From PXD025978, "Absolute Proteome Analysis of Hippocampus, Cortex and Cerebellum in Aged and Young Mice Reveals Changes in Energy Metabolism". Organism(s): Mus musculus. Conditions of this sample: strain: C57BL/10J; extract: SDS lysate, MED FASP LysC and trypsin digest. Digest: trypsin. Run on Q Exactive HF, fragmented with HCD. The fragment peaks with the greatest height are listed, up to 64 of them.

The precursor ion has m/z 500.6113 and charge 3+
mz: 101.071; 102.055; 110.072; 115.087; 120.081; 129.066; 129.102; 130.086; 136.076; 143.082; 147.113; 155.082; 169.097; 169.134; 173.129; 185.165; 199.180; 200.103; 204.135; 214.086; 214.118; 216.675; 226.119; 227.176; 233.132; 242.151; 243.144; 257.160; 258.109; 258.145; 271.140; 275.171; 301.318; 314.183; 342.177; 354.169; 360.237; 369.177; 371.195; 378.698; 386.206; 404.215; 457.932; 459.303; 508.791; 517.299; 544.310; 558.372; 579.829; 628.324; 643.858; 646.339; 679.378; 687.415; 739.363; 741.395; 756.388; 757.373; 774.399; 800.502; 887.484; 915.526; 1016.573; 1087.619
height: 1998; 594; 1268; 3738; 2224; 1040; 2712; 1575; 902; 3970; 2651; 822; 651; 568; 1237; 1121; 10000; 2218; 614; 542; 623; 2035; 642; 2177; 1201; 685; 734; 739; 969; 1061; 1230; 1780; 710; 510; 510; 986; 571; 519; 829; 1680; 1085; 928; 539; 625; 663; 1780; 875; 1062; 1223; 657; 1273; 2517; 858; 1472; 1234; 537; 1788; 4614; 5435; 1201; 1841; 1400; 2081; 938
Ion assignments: 147.11 [y1 +K], 204.14 [y2 +G], 360.24 [y3 +R], 459.30 [y4 +V], 558.37 [y5 +V], 687.42 [y6 +E], 800.50 [y7 +L], 915.53 [y8 +D], 1016.57 [y9 +T], 508.79 [y9(2+)], 1087.62 [y10 +A], 544.31 [y10(2+)], 579.83 [y11(2+) +A], 643.86 [y13(2+) +GA], 679.38 [y14(2+) +A], 143.08 [b2 +AA], 214.12 [b3 +A], 271.14 [b4 +G], 342.18 [b5 +A], 129.10 [y1-H2O], 130.09 [y1-NH3], 115.09 [a2], 243.14 [a4], 314.18 [a5], 200.10 [int. AAG], 102.06 [imm. E]
Suggested sequence: AAAGAAATDLEVVRGK (99%)
Modifications: none; Molecular formula: C63H110N20O22; Monoisotopic mass: 1498.8104 Da; Mass error: +1.1 ppm; Matched intensity: 37%; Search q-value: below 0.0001; Precursor neutral mass: 1498.812 Da
Further peaks fit a co-eluting peptide: LLQELEQK [z=2] - 227.18 [b2], 275.17 [y2], 404.22 [y3], 517.30 [y4], 646.34 [y5], 774.40 [y6], 887.48 [y7]